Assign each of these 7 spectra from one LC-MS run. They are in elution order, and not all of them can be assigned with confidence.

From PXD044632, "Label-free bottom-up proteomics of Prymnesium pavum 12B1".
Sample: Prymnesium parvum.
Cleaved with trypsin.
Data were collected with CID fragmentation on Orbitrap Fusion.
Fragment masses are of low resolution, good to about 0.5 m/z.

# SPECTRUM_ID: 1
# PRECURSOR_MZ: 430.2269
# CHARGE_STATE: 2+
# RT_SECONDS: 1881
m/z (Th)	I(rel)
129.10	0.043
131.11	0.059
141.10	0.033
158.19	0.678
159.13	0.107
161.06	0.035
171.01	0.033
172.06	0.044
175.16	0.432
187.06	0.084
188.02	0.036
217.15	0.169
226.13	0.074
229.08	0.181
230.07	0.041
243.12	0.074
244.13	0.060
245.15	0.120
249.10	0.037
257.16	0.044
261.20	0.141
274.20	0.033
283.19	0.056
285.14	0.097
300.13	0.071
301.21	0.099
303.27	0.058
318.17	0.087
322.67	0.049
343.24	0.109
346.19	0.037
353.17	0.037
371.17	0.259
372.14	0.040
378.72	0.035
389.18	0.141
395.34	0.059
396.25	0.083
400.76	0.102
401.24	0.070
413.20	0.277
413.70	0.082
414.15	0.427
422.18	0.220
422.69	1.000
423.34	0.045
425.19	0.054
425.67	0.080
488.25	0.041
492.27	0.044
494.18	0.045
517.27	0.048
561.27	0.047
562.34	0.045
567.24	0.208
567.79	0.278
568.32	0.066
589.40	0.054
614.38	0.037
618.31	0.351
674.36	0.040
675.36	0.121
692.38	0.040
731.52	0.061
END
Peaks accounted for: none
Proposed peptide: no confident match

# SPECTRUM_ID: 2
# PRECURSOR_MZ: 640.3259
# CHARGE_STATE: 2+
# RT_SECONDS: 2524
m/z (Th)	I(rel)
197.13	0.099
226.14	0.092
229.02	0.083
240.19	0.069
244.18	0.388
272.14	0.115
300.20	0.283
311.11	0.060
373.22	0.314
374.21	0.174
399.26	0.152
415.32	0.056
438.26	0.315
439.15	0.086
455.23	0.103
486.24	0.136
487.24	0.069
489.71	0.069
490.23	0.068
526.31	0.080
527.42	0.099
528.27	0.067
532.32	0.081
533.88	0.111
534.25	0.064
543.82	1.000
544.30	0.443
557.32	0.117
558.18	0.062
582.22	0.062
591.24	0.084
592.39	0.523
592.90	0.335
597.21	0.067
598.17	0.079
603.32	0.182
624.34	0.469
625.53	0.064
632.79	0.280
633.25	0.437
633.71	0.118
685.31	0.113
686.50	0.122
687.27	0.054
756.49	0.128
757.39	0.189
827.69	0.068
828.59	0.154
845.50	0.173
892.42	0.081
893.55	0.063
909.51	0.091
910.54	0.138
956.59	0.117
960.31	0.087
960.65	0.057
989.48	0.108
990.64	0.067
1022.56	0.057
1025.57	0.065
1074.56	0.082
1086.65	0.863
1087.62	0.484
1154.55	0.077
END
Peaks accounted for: none
Proposed peptide: unknown

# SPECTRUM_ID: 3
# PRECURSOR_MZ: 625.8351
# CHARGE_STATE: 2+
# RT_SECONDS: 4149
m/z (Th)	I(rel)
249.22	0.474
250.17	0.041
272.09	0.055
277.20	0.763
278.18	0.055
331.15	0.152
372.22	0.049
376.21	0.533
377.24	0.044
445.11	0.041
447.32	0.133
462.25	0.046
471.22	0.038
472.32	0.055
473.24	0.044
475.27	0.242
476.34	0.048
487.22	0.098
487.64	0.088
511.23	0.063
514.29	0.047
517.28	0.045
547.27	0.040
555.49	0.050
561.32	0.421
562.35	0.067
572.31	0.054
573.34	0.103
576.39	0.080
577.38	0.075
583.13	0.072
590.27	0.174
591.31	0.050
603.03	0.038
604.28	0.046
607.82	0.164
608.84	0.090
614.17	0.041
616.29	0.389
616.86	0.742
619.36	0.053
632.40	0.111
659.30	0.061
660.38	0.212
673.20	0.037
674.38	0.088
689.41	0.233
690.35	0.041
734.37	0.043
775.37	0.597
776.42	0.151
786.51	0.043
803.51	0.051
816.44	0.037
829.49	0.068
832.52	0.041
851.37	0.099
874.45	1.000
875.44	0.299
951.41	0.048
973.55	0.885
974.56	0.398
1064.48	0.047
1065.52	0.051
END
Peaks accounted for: none
Proposed peptide: no reliable match

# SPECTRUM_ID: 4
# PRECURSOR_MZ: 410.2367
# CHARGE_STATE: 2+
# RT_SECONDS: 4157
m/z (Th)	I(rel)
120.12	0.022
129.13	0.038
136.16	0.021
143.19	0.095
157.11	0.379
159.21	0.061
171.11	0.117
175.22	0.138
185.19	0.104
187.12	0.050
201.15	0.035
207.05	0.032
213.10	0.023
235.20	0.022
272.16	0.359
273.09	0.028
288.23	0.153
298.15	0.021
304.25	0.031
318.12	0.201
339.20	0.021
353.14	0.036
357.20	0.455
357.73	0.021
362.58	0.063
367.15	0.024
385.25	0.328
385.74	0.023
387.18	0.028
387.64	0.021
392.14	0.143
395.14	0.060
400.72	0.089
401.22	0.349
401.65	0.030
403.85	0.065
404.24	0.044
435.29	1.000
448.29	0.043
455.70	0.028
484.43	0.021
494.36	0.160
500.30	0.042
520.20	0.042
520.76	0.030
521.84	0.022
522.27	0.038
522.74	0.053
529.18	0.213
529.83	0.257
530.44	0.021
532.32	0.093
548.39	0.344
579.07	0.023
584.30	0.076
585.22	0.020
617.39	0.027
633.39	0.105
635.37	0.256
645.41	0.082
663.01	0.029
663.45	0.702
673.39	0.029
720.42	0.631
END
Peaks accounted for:
175.22 → y(1)
288.23 → y(2)
435.29 → y(3)
548.39 → y(4)
663.45 → y(5)
720.42 → y(6)
157.11 → b(2)
272.16 → b(3)
385.25 → b(4)
532.32 → b(5)
645.41 → b(6)
367.15 → b(4)-H2O
129.13 → a(2)
617.39 → a(6)
401.22 → parent-H2O++
120.12 → imm F
Proposed peptide: VGDIFLR (prob. 95%)
PTMs: none; Monoisotopic mass: 818.4650 Da; Share of listed intensity explained: 58%; Taxon: Prymnesium parvum

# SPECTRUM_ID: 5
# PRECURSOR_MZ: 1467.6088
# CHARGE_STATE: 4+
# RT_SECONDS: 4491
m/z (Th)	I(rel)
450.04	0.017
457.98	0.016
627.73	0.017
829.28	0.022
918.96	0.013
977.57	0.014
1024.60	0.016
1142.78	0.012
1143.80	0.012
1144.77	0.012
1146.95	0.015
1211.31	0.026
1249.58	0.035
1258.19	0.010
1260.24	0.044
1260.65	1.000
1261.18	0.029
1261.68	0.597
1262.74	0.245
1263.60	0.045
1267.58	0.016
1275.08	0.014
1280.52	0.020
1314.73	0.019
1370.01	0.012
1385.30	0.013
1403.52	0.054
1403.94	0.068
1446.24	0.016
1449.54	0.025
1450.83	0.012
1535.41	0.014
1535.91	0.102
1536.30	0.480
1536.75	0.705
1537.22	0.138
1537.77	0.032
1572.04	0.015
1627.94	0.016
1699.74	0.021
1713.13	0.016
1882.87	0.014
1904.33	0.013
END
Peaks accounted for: none
Proposed peptide: no peptide assigned

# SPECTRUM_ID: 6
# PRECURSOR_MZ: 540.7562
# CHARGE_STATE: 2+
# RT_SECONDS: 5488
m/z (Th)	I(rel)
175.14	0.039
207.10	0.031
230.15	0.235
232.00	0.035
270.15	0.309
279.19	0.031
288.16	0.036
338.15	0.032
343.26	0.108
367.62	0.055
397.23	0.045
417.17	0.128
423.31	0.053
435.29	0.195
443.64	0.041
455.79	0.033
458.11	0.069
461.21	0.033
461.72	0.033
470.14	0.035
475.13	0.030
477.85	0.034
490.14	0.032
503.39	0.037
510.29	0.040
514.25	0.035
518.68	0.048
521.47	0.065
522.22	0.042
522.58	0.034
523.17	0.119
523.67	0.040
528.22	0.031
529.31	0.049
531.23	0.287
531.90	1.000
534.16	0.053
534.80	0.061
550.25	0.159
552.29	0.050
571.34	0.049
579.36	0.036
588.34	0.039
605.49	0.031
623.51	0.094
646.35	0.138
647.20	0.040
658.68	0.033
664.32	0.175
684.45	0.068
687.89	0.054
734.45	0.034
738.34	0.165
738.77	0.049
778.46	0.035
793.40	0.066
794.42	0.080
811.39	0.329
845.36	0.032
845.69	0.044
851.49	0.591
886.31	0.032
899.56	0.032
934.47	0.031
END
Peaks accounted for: none
Proposed peptide: not identified

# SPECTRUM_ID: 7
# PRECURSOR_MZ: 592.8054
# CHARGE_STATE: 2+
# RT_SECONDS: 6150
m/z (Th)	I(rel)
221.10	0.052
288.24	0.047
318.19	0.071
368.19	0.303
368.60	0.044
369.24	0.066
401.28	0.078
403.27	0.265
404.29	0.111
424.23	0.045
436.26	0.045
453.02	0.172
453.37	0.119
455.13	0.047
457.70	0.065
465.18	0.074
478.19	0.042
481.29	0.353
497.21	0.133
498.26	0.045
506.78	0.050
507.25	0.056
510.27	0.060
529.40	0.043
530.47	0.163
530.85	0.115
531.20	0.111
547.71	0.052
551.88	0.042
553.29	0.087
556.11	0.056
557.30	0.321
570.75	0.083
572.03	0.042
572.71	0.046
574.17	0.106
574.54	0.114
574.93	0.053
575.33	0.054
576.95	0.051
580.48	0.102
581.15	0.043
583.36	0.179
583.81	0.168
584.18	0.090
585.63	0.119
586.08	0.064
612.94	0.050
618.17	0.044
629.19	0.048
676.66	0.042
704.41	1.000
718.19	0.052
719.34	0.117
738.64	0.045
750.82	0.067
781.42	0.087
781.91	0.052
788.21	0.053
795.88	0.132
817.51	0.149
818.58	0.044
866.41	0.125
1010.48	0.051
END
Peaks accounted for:
478.19 → y(4)
704.41 → y(6)
817.51 → y(7)
221.10 → b(2)
368.19 → b(3)
481.29 → b(4)
1010.48 → b(9)
453.37 → a(4)
583.81 → parent-H2O++
818.58 → y(7) 13C
Proposed peptide: YGFLPEFVGR (prob. 75%); alternatively other (prob. 25%)